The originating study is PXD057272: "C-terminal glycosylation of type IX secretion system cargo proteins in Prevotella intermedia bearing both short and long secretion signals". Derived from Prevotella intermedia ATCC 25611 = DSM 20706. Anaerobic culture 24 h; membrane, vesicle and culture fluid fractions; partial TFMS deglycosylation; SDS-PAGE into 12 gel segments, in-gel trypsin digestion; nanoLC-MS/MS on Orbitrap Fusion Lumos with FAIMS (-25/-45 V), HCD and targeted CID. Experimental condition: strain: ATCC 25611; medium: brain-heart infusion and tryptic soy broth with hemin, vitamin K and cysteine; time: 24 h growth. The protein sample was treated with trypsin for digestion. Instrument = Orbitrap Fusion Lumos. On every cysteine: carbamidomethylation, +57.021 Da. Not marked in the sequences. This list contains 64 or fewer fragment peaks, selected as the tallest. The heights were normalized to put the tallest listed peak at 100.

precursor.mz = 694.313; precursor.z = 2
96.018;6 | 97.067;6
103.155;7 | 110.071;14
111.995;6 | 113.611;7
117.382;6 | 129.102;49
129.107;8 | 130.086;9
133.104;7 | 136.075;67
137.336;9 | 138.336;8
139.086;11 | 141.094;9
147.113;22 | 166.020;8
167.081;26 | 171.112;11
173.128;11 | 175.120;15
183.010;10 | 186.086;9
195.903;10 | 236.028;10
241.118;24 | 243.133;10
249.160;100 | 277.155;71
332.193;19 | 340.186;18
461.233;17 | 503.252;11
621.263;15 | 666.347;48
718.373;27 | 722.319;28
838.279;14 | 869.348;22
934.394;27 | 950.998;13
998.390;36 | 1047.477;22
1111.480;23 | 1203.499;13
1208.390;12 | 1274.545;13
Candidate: LYIEM[Oxidation]TCEAGGK 99%
Mods: oxidation on M5 | Share of listed intensity explained: 59% | Measured neutral mass: 1386.611 Da
Fragment ions:
- 147.113: y1
- 332.193: y4
- 461.233: y5
- 621.263: y6
- 722.319: y7
- 869.348: y8
- 998.390: y9
- 1111.480: y10
- 1274.545: y11
- 277.155: b2
- 129.102: y1-H2O
- 130.086: y1-NH3
- 934.394: y9-CH4SO
- 1047.477: y10-CH4SO
- 249.160: a2
- 186.086: int. AGG
- 243.133: int. IE
- 136.075: imm(Y)